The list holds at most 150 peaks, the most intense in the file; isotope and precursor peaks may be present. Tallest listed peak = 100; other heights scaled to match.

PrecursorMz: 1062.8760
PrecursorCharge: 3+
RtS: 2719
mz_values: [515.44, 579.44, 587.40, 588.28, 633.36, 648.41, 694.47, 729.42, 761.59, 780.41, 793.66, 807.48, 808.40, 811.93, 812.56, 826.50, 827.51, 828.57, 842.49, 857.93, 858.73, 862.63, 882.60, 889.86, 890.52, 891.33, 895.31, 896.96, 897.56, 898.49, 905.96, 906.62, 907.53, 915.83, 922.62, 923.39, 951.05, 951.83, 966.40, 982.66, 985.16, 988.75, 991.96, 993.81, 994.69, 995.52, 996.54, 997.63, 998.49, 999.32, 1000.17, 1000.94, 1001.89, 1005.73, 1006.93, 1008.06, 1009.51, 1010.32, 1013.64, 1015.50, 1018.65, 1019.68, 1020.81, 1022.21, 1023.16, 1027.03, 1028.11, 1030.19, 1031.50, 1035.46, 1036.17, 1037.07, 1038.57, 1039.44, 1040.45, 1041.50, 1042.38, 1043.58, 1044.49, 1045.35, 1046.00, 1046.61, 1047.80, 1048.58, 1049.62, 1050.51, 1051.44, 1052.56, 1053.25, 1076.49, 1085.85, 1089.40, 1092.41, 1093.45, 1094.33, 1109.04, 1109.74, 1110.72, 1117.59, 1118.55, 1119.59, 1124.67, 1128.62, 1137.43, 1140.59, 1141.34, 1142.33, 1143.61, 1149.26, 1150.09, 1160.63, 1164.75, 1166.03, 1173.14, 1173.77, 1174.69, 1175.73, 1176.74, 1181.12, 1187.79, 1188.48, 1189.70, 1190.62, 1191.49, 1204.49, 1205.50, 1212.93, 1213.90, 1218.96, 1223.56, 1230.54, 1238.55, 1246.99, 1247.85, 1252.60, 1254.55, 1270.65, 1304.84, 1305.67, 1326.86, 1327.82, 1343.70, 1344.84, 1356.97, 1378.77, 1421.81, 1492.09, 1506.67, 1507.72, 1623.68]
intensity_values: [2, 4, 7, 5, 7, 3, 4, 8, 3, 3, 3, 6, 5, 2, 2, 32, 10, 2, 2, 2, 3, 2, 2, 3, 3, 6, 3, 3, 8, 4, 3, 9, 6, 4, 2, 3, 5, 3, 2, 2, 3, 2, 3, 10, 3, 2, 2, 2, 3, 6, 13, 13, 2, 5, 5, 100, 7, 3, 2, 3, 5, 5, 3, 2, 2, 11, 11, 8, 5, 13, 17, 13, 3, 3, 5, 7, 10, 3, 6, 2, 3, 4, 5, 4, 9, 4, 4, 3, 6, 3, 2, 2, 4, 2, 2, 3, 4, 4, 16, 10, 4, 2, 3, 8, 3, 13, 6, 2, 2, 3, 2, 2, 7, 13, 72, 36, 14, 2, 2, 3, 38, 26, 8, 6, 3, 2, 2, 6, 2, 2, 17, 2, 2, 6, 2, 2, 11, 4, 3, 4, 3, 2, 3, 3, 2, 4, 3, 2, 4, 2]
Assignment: AYYHLLEQVAPKGDEEGIPAVVIDM[Oxidation]SGLR
Assignment confidence: 99%
Modified residues: oxidation on M25
Formula: C142H224N36O45S
Monoisotopic mass: 3185.6067 Da
Error: -0.2 ppm
Bonds covered: 9 of 28
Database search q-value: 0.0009
Protein: Plastin-2 (Lcp1, Q61233)
Organism: Mus musculus
Observed mass: 3185.606 Da
Residues whose order the peaks leave open: A1-L5, L6-E7, P11-E16, G17-I18, P19-V21, I23-R29
Interpreted peaks: b5 at 648.41, y7 at 807.48, b7 at 890.52, y8 at 906.62, y8 13C at 907.53, y19 2+ at 1000.17, b8 at 1018.65, y20 2+ at 1035.46, b9 at 1117.59, b9 13C at 1118.55, b21 2+ at 1141.34, y11 at 1173.77, y11 13C at 1174.69, b10 at 1188.48, y24 2+ at 1270.65, y13 at 1343.70

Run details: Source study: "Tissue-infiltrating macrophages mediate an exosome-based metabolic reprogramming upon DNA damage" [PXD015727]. Organism: Mus musculus. Recorded for this sample: run type: fraction series; material: bone marrow-derived macrophage conditioned medium; medium: serum-free medium; time: 24 hours culture; extract: SDS-PAGE gel slices, in-gel trypsin digest. For digestion, trypsin was used. Tandem mass spectra were obtained on LTQ Orbitrap. Fragment masses are of low resolution, good to about 0.5 m/z.